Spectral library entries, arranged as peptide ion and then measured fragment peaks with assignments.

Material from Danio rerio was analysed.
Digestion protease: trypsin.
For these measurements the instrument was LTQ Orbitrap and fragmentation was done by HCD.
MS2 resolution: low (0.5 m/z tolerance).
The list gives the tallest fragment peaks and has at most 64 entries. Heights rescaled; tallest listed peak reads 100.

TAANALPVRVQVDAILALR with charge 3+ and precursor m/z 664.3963
145.1; 16 = a2,
173.1; 21 = b2,
174.0; 2,
175.1; 4 = y1,
186.1; 4,
199.1; 5,
211.2; 2,
226.2; 2 = b3-H2O,
244.1; 5 = b3,
257.2; 6,
269.2; 2,
284.3; 2,
313.2; 3,
325.2; 4,
328.2; 2,
342.3; 3,
358.2; 3 = b4,
383.3; 3,
412.3; 3,
413.2; 3,
429.3; 4 = b5,
478.3; 3,
497.2; 3 = b10²⁺,
498.3; 2,
507.0; 4,
507.8; 2,
525.3; 3 = b6-NH3,
567.6; 3,
585.3; 3 = y5,
586.3; 3,
627.1; 4,
643.0; 3,
656.4; 6 = y6,
657.3; 3,
717.1; 5,
725.7; 100 = y13²⁺,
726.5; 34,
782.2; 37 = y14²⁺,
782.9; 17,
794.3; 3,
817.8; 27 = y15²⁺,
818.6; 8,
866.8; 3,
874.8; 43 = y16²⁺,
875.5; 15,
880.6; 4,
901.9; 4,
902.7; 3,
910.4; 42 = y17²⁺,
911.1; 18,
916.0; 3,
951.2; 3,
1085.8; 1,
1098.6; 1,
1102.6; 3,
1122.5; 1,
1163.6; 1,
1165.7; 1,
1198.5; 1,
1433.9; 1
Certainty: secure, 99%

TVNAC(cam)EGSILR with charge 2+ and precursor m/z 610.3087
129.2; 5,
133.1; 15,
158.2; 10 = y1-NH3,
173.2; 95 = a2,
175.1; 12 = y1,
186.2; 11,
201.2; 31 = b2,
221.2; 12,
227.1; 10,
244.1; 46,
245.1; 10,
299.1; 10,
315.2; 15 = b3,
346.1; 6,
355.1; 87,
356.1; 6,
375.1; 12,
386.2; 6 = b4,
401.2; 7 = y3,
415.0; 9,
417.9; 10 = y7²⁺,
474.4; 5,
488.3; 5 = y4,
489.1; 6,
510.2; 5 = y9²⁺,
545.3; 25 = y5,
546.3; 7,
585.4; 4,
592.1; 3,
592.9; 5,
601.5; 8 = prec-H2O²⁺,
603.3; 14,
604.3; 8,
674.4; 24 = y6,
675.4; 8,
713.4; 4,
714.3; 6 = b7-H2O,
715.4; 4,
731.3; 25,
732.4; 20,
733.3; 4,
817.4; 3 = y7-NH3,
834.4; 53 = y7,
835.4; 15 = y7+i,
844.4; 23,
845.4; 20,
846.5; 6,
905.4; 34 = y8,
906.4; 12 = y8+i,
915.4; 9 = b9-NH3,
975.5; 18,
976.5; 31,
977.5; 11,
1002.4; 11 = y9-NH3,
1003.5; 5 = y9-NH3+i,
1019.5; 100 = y9,
1020.5; 44 = y9+i,
1021.5; 3,
1030.4; 4,
1107.4; 3,
1114.5; 1,
1118.6; 2 = y10,
1129.5; 8,
1130.5; 4
Certainty: secure, 99%

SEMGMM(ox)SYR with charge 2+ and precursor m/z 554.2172
129.2; 18,
136.1; 14 = immonium Y,
147.2; 13,
171.1; 15,
175.1; 22 = y1,
189.1; 61 = a2,
200.1; 24,
201.2; 12,
217.1; 73 = b2,
219.2; 37,
247.2; 13,
290.2; 15,
352.1; 10 = y5²⁺,
363.2; 7,
374.2; 10,
375.2; 7,
387.3; 7 = b4-H2O,
389.5; 7,
405.1; 23 = b4,
425.2; 12 = y3,
446.2; 29 = y7²⁺,
454.2; 15,
472.7; 18,
483.3; 10,
508.3; 20,
545.5; 17 = prec-H2O²⁺,
572.2; 24 = y4,
616.3; 9,
631.4; 11,
632.4; 15,
639.4; 8,
696.3; 48,
697.4; 10,
703.2; 15 = y5,
743.3; 7 = y6-NH3,
745.3; 27,
746.4; 14,
760.3; 100 = y6,
761.4; 28 = y6+i,
827.3; 41,
828.3; 13,
860.4; 19,
861.4; 26,
891.3; 56 = y7,
892.3; 22 = y7+i,
907.3; 9,
908.5; 45,
909.5; 8,
923.5; 4,
944.4; 4,
990.4; 3,
1006.3; 1,
1008.5; 6,
1018.4; 4,
1019.5; 4,
1020.5; 5 = y8,
1036.6; 2
Certainty: secure, 98%

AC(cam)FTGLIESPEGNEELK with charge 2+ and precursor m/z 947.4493
129.2; 13 = y1-H2O,
147.0; 11 = y1,
181.1; 17,
212.0; 12,
229.4; 18,
232.1; 18 = b2,
243.3; 13,
296.2; 13,
348.9; 13,
379.2; 13 = b3,
385.1; 13,
403.9; 20,
426.2; 15,
447.1; 22,
454.4; 13,
466.1; 14,
480.7; 17,
514.0; 16,
531.3; 14,
537.6; 28,
541.0; 16,
549.2; 26,
551.4; 15,
625.2; 26,
650.7; 29,
658.6; 21,
670.1; 27,
673.6; 19,
688.2; 18,
716.4; 20,
737.0; 19,
738.1; 22,
749.6; 25,
769.1; 28,
777.4; 20,
809.4; 15,
811.3; 20,
827.4; 14,
857.3; 32,
883.5; 21,
885.3; 17,
915.5; 39 = y8,
916.4; 19 = y8+i,
938.7; 20 = prec-H2O²⁺,
1002.4; 70 = y9,
1003.4; 30 = y9+i,
1033.3; 19,
1061.8; 14,
1070.5; 13,
1075.4; 16,
1118.9; 13,
1131.5; 100 = y10,
1132.4; 39 = y10+i,
1154.5; 17,
1168.7; 13,
1175.8; 16,
1210.5; 22,
1214.5; 13,
1244.6; 84 = y11,
1281.6; 11,
1357.8; 16 = y12,
1415.0; 41 = y13,
1415.8; 31 = y13+i,
1515.6; 31 = y14
Certainty: secure, 99%

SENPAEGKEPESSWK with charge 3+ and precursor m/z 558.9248
126.1; 7,
129.1; 16 = y1-H2O,
147.2; 11 = y1,
169.2; 10,
171.2; 14,
189.2; 45 = a2,
212.1; 8,
217.1; 42 = b2,
231.1; 15,
242.2; 7,
265.1; 7,
298.2; 7,
300.2; 6,
331.3; 5,
355.1; 5,
367.4; 14 = y6²⁺,
385.2; 5,
391.0; 5,
449.1; 21 = y12³⁺,
466.0; 6,
468.3; 7,
475.5; 9,
481.3; 8,
497.2; 7,
507.2; 12 = y4,
524.2; 13 = y9²⁺ or y14-H2O³⁺,
579.8; 14 = y10-H2O²⁺,
588.9; 12 = y10²⁺,
612.3; 6,
624.2; 10 = y11²⁺,
624.8; 9,
664.0; 11 = y12-H2O²⁺,
672.9; 100 = y12²⁺,
697.0; 10,
721.1; 11,
722.1; 6,
729.9; 61 = y13²⁺,
733.3; 24 = y6,
734.4; 7 = y6+i,
800.0; 14,
839.9; 3,
844.2; 4,
860.3; 19,
862.4; 13 = y7,
863.3; 7 = y7+i,
876.4; 8,
943.4; 2,
970.5; 3,
980.0; 2,
988.6; 3,
990.6; 2 = y8,
991.5; 2,
1039.2; 1,
1047.6; 9 = y9,
1048.4; 4 = y9+i,
1158.6; 2,
1176.6; 15 = y10,
1177.5; 5 = y10+i,
1198.6; 3,
1247.6; 5 = y11,
1248.6; 4 = y11+i,
1257.5; 1,
1301.8; 2,
1313.6; 2
Certainty: secure, 99%

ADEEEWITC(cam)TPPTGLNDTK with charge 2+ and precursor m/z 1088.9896
147.2; 8 = y1,
241.2; 6,
248.2; 12 = y2,
259.2; 9,
316.1; 11 = b3,
329.2; 6,
363.2; 6 = y3,
375.4; 7,
388.0; 7,
397.1; 6,
411.1; 6,
414.1; 6,
445.1; 6 = b4,
475.2; 6,
477.2; 7 = y4,
502.2; 7,
574.2; 10 = b5,
580.3; 14,
597.5; 7,
627.2; 6,
630.2; 16,
647.5; 7 = y6,
648.2; 7,
695.3; 12,
696.6; 10,
728.5; 10,
732.2; 9 = a6,
744.4; 7,
753.3; 6,
760.2; 20 = b6,
761.2; 9 = b6+i,
835.2; 8,
845.5; 6 = y8,
861.4; 11,
873.5; 15 = b7,
874.4; 7 = b7+i,
880.3; 7,
924.6; 15,
942.5; 100 = y9,
943.4; 33 = y9+i,
944.4; 14,
948.6; 9,
998.5; 9,
1026.4; 8,
1043.6; 15 = y10,
1059.1; 15,
1074.1; 9,
1107.9; 6,
1130.4; 6,
1138.6; 7,
1157.6; 8,
1198.7; 8,
1200.5; 7,
1203.7; 14 = y11,
1204.5; 10,
1282.9; 7,
1304.6; 46 = y12,
1305.6; 34 = y12+i,
1306.5; 12,
1417.8; 14 = y13,
1418.6; 13 = y13+i,
1458.6; 7,
1603.6; 6,
1605.0; 6
Certainty: secure, 99%